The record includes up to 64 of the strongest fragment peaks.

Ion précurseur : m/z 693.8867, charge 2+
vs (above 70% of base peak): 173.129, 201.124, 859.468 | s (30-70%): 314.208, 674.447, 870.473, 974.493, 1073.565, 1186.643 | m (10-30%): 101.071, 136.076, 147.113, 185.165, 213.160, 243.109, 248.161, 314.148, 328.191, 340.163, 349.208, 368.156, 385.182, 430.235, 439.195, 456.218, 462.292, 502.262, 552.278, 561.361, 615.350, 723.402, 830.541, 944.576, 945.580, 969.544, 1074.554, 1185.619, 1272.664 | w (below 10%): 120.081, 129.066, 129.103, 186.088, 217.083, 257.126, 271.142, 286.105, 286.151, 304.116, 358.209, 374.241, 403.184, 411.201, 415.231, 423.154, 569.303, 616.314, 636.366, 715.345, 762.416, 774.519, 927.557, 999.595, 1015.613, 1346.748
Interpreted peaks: imm F = 120.08, y1-18 = 129.10, y1 = 147.11, a2 = 173.13, int VL-28 = 185.17, b2 = 201.12, int VL = 213.16, b3 = 314.21, y3 = 358.21, y4 = 415.23, y8(2+) = 430.24, y5 = 502.26, y6 = 615.35, int PFISGN = 616.31, y7 = 762.42, y8 = 859.47, y9 = 974.49, y10 = 1073.57, y11 = 1186.64
Top candidate: TVLVDPFISGNPK
Probability correct: 99%
Other candidates: none close
PTMs: none; Calculated mass: 1385.7555 Da; Intensity explained: 49%; From protein: UPF0173 metal-dependent hydrolase Celly_2693 (Celly_2693, F0RAE7); Residues: 19-31; Protein's organism: Cellulophaga lytica; Neutral mass: 1385.759 Da

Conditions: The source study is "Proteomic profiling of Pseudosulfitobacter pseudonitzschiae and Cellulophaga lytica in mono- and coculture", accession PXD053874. Species in the dataset: Cellulophaga lytica and Pseudosulfitobacter pseudonitzschiae. The sample: material: cells from agar colonies; medium: RMAR agar (1.2% agar). The sample was digested using trypsin. For these measurements the instrument was Orbitrap Exploris 480 and fragmentation was done by HCD.